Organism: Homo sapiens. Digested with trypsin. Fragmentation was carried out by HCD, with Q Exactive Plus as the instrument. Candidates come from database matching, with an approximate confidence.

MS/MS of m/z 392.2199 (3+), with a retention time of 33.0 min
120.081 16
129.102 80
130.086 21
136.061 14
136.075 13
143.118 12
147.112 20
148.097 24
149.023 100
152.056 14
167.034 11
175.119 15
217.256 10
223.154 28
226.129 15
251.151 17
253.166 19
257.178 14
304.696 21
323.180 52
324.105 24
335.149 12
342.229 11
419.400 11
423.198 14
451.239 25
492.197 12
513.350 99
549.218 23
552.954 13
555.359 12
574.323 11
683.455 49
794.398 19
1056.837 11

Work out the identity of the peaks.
[(129.102, "y1-18"), (130.086, "y1-17"), (147.112, "y1"), (226.129, "b2-98"), (257.178, "y4^2+"), (323.180, "b3-98"), (324.105, "b2"), (342.229, "y6^2+"), (451.239, "b5-98"), (492.197, "b4"), (513.350, "y4"), (549.218, "b5"), (683.455, "y6")]

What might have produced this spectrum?
RS(ph)PAGLLRPK (very high)

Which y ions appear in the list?
y1, y4 and y6.

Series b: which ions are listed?
b2, b4 and b5.